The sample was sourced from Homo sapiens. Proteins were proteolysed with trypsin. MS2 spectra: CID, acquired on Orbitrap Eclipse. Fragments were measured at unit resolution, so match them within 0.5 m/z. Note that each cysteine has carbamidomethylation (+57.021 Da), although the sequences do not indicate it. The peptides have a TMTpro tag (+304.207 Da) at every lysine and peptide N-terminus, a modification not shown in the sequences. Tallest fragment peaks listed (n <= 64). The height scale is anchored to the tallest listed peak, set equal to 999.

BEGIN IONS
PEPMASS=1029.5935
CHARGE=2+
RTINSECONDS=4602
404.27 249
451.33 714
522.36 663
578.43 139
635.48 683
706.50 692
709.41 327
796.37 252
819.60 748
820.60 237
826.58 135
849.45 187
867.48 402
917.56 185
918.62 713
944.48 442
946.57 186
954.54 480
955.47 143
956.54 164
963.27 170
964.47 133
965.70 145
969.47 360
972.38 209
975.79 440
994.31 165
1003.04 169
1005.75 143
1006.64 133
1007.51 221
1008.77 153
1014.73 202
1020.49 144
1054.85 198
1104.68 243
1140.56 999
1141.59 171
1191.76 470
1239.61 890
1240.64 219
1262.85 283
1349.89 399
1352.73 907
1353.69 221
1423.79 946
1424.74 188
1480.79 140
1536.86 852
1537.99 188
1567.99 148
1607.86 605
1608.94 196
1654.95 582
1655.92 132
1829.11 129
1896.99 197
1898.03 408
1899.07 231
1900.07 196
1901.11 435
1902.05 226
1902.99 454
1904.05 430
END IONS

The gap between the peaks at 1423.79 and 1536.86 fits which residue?
The gap is 113.07, which matches leucine or isoleucine (L/I), residue mass 113.08.

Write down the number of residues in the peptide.
15 amino acid residues.

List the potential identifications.
* VSSMSASADVLALAK, confident, 99%

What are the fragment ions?
b1 (404.27); y1 (451.33); y2 (522.36); b3 (578.43); y3 (635.48); y4 (706.50); b4 (709.41); b5 (796.37); y5 (819.60); y5 isotope (820.60); b6-H2O (849.45); b6 (867.48); y6 (918.62); b7 (954.54); b7 isotope (955.47); b8-H2O (1007.51); p-H2O²⁺ (1020.49); y8 (1104.68); b9 (1140.56); b9 isotope (1141.59); y9 (1191.76); b10 (1239.61); b10 isotope (1240.64); y10 (1262.85); y11 (1349.89); b11 (1352.73); b11 isotope (1353.69); b12 (1423.79); b12 isotope (1424.74); y12 (1480.79); b13 (1536.86); b13 isotope (1537.99); y13 (1567.99); b14 (1607.86); b14 isotope (1608.94); y14 (1654.95); y14 isotope (1655.92)

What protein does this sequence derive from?
Putative cytochrome b-c1 complex subunit Rieske-like protein 1 (UQCRFS1P1, P0C7P4), residues 146 to 160 (not unique: other genes encoding it, 1).